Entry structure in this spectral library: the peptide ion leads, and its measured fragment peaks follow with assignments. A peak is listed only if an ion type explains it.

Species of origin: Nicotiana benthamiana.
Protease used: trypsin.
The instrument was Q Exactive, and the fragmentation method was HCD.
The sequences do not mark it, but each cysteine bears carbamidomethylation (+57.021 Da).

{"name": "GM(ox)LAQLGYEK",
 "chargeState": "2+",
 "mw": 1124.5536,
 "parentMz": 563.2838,
 "peaks": [[205.06,999,"b(2)"],[254.15,84,"b(3)-CH4SO"],[258.14,137,"y(2)-H2O"],[276.16,105,"y(2)"],[313.19,85,"internal LAQ"],[318.15,284,"b(3)"],[389.19,83,"b(4)"],[439.22,103,"y(3)"],[496.24,458,"y(4)"],[531.29,250,"parent-CH4SO(2+)"],[609.32,376,"y(5)"],[719.37,109,"y(6)-H2O"],[720.36,248,"y(6)-NH3"],[737.39,309,"y(6)"],[808.42,881,"y(7)"],[921.51,850,"y(8)"]]}
Estimated probability: 0.99

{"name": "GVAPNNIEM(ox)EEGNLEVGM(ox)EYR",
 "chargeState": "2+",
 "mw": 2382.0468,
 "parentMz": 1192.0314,
 "peaks": [[175.12,279,"y(1)"],[212.10,157,"internal PN"],[326.14,386,"internal PNN"],[338.18,245,"y(2)"],[411.24,152,"a(5)"],[439.23,364,"b(5)"],[467.22,167,"y(3)"],[536.25,289,"b(6)-NH3"],[607.28,225,"y(5)-CH4SO"],[649.33,396,"b(7)-NH3"],[671.28,999,"y(5)"],[770.35,525,"y(6)"],[899.39,415,"y(7)"],[1012.48,172,"y(8)"],[1046.46,528,"y(18)-CH4SO(2+)"],[1069.46,183,"y(18)-H2O(2+)"],[1078.47,643,"y(18)(2+)"],[1113.98,411,"y(19)(2+)"],[1119.54,253,"y(10)-CH4SO"],[1183.54,497,"y(10)"],[1312.60,372,"y(11)"],[1441.62,257,"y(12)"],[1524.66,259,"y(13)-CH4SO"],[1588.67,217,"y(13)"],[1700.69,170,"y(14)-NH3"],[1717.70,597,"y(14)"]]}
Estimated probability: 0.99

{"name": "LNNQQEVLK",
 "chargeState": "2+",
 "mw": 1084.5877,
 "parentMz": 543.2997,
 "peaks": [[200.14,172,"a(2)"],[211.11,410,"b(2)-NH3"],[228.13,473,"b(2)"],[260.20,595,"y(2)"],[325.15,136,"b(3)-NH3"],[359.26,224,"y(3)"],[488.31,322,"y(4)"],[599.34,145,"y(5)-NH3"],[616.37,382,"y(5)"],[727.39,160,"y(6)-NH3"],[744.43,224,"y(6)"],[841.45,286,"y(7)-NH3"],[858.46,999,"y(7)"],[955.49,362,"y(8)-NH3"],[972.52,617,"y(8)"]]}
Estimated probability: 0.99

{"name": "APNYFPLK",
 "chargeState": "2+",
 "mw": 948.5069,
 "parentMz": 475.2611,
 "peaks": [[260.20,442,"y(2)"],[357.25,999,"y(3)"],[431.23,284,"y(7)-NH3(2+)"],[439.74,874,"y(7)(2+)"],[504.32,328,"y(4)"],[522.24,233,"internal PNYF"],[667.39,390,"y(5)"],[781.42,814,"y(6)"]]}
Estimated probability: 0.99